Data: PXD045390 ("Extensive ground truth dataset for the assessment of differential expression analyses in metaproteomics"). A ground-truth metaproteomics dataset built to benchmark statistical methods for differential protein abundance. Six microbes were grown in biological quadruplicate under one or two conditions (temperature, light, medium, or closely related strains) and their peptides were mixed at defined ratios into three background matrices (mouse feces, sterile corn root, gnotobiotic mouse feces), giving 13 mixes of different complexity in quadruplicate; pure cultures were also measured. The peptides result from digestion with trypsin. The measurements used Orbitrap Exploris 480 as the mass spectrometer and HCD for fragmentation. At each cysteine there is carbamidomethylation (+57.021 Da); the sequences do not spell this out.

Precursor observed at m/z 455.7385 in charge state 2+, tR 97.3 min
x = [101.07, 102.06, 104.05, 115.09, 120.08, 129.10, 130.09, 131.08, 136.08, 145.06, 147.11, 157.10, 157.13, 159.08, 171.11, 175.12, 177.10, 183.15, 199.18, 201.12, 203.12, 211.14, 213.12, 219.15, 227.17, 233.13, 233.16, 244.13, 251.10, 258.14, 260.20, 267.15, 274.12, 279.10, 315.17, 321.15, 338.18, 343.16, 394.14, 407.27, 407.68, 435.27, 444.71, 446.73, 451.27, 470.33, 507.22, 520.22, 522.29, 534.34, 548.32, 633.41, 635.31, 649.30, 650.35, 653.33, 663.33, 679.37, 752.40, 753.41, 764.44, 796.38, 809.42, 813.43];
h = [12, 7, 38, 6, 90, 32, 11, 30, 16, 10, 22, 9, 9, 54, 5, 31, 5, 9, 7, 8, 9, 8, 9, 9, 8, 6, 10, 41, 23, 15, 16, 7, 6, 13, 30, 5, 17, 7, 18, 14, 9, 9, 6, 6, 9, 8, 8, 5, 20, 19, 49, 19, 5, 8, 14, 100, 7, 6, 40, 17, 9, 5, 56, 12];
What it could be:
1. TGVMDFLK (prob. 99%)
Chemical formula: C41H67N9O12S
Intensity explained: 51%
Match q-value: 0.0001
Measured neutral mass: 909.462 Da
Peak assignments: 104.05: imm(M), 120.08: imm(F), 129.10: y1-H2O, 130.09: y1-NH3, 131.08: a2, 147.11: y1, 157.10: internal-GV, 159.08: b2, 258.14: b3, 260.20: y2, 394.14: internal-MDF, 407.27: y3, 446.73: prec-H2O(2+), 507.22: internal-MDFL, 522.29: y4, 653.33: y5, 752.40: y6, 809.42: y7